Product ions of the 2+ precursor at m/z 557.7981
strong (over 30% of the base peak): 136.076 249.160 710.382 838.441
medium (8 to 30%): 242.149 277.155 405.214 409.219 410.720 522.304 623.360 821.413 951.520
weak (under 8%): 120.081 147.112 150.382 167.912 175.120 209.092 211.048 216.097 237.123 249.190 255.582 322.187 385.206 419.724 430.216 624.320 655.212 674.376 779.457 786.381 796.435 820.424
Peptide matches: {"YLQSTISFR": "99%"}
Calculated monoisotopic mass: 1113.5819 Da; Mass error: -0.2 ppm; Backbone bonds with an ion: 7 of 8; Protein match: DNA topoisomerase 3-beta-1 (TOP3B, O95985); Precursor neutral mass: 1113.582 Da; Order not shown by the fragments: S4-T5
Interpreted peaks: 175.120 = y1, 322.187 = y2, 409.219 = y3, 522.304 = y4, 710.382 = y6, 838.441 = y7, 419.724 = y7++, 951.520 = y8, 277.155 = b2, 405.214 = b3, 820.424 = y7-H2O, 821.413 = y7-NH3, 410.720 = y7-H2O++, 249.160 = a2, 216.097 = QS internal, 242.149 = LQ internal, 120.081 = Imm-F, 136.076 = Imm-Y

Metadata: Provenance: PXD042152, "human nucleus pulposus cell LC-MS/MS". The biological source of the sample is Homo sapiens. Co-immunoprecipitation proteomics in human nucleus pulposus cells to find interaction partners and lysine methylation of proteins regulating TFEB activity, such as PPP1CA and the methyltransferase SUV39H2, in intervertebral disc degeneration. One antibody pull-down was compared with an IgG control pull-down. NP-40 lysis, immunoprecipitation with target antibody or IgG on protein A/G beads, SDS-PAGE, in-gel reduction, alkylation and tryptic digestion; LC-MS/MS on Q Exactive; search with Proteome Discoverer/Mascot including lysine monomethylation. Conditions of this sample: material: nucleus pulposus cells; treatment: antibody immunoprecipitation; extract: co-immunoprecipitate, SDS-PAGE in-gel digest. enzyme=trypsin. Fragmentation: HCD; instrument: Q Exactive.